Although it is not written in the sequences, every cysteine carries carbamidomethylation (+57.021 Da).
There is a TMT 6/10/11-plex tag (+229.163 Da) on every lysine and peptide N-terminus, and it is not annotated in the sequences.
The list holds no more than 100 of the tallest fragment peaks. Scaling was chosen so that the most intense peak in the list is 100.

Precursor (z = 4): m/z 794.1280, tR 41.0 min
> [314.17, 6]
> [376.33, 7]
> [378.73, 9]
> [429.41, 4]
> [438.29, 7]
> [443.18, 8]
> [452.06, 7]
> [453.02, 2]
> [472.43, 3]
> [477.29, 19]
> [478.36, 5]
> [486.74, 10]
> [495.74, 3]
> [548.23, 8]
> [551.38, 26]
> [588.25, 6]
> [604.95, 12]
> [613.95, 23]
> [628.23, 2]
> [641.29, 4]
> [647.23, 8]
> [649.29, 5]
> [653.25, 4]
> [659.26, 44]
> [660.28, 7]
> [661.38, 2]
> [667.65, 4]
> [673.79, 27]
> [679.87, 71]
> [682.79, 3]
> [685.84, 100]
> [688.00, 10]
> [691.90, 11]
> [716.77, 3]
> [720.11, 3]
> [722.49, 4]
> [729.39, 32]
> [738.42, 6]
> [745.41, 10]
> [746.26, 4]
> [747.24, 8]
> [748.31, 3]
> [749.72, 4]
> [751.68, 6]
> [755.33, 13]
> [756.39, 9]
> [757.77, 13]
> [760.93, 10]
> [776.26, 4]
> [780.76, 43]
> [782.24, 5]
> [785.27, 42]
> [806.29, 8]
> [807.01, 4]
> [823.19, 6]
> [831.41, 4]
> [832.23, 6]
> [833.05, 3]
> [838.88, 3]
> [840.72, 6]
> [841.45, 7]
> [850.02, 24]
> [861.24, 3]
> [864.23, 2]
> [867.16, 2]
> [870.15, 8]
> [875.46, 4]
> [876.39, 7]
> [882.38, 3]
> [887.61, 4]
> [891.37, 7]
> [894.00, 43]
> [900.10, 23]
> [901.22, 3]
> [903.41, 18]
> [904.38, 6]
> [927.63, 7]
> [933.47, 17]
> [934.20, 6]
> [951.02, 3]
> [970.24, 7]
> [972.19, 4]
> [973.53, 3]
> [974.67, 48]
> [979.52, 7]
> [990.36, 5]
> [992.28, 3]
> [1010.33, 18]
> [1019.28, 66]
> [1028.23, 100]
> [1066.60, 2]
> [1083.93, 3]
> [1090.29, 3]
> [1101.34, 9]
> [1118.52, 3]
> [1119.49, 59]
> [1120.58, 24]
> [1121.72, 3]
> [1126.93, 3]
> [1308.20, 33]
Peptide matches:
1. GEGDAPFSEPGTTSTQRPSS(ph)PETATK [medium]
2. GEGDAPFSEPGTTSTQRPSSPET(ph)ATK [very low]
3. GEGDAPFSEPGTTSTQRPS(ph)SPETATK [very low]
From protein: Serine/arginine repetitive matrix protein 2 (SRRM2, Q9UQ35)
Residues: 304-329
Protein's organism: Homo sapiens
Annotated peaks, taking the likeliest candidate: 376.33 = y1+ | 477.29 = y2+ | 548.23 = y3+ | 649.29 = y4+ | 613.95 = y9++ | 691.90 = y10++ | 850.02 = y13++ | 951.02 = y15++ | 1028.23 = y17++ | 685.84 = y17+++ | 588.25 = b4+ | 659.26 = b5+ | 378.73 = b6++ | 903.41 = b7+ | 990.36 = b8+ | 1119.49 = b9+ | 688.00 = b12++ | 974.67 = b17++ | 641.29 = b5-H2O+ | 729.39 = b13-H2O++ | 757.77 = y19+++ or y12-H3PO4++ | 1101.34 = b20-H3PO4++ or b9-H2O+ | 478.36 = y2+ isotope | 660.28 = b5+ isotope | 904.38 = b7+ isotope | 1120.58 = b9+ isotope

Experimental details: The sample was prepared from Homo sapiens. Recorded for this sample: strain: HEK293T; material: cells; extract: phosphopeptide enrichment (Fe-NTA); fraction: 4. Protease for the digest: trypsin. Mass spectrometer Orbitrap Fusion Lumos, fragmentation CID. Fragment masses are of low resolution, good to about 0.5 m/z.